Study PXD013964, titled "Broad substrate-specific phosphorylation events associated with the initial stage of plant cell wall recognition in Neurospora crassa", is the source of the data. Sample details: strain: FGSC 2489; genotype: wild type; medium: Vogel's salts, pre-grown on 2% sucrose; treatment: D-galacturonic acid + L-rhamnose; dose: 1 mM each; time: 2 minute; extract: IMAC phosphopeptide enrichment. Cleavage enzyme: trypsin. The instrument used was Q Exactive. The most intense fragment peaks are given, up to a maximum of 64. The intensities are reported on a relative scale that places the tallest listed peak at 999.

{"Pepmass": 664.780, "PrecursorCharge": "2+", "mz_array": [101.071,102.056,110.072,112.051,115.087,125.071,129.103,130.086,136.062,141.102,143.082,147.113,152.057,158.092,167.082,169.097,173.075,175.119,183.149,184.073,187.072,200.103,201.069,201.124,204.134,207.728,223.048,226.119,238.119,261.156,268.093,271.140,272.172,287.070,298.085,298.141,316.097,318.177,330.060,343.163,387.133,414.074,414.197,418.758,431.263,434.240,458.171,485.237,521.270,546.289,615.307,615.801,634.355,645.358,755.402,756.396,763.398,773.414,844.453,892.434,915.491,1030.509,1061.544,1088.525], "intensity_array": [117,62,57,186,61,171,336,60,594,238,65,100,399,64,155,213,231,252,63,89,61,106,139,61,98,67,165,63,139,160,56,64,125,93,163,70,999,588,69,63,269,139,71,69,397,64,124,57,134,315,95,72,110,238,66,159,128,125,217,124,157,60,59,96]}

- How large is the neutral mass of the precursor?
  First m/z − 1.00728, then × 2: 1327.545 Da.

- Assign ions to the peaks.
  147.113,y1 +K
204.134,y2 +G
261.156,y3 +G
318.177,y4 +G
431.263,y5 +I
546.289,y6 +D
645.358,y7 +V
773.414,y8 +Q
844.453,y9 +A
915.491,y10 +A
1030.509,y11 +D
414.074,b3 +S[+79.9663]MD
129.103,y1-H2O
130.086,y1-NH3
755.402,y8-H2O
756.396,y8-NH3
201.069,b2-H3PO4
316.097,b3-H3PO4
387.133,b4-H3PO4
458.171,b5-H3PO4
115.087,AA-CO internal
143.082,AA internal
187.072,DA internal
200.103,AQ internal
271.140,AAQ internal
343.163,QVD internal
414.197,AQVD internal
101.071,Imm-Q

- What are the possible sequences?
  S[+79.9663]MDAAQVDIGGGK 99%

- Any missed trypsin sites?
  No missed sites.

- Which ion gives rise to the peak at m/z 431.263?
  The peak at m/z 431.263 is the ion y5, which here means the last 5 residues (IGGGK), charge 1+.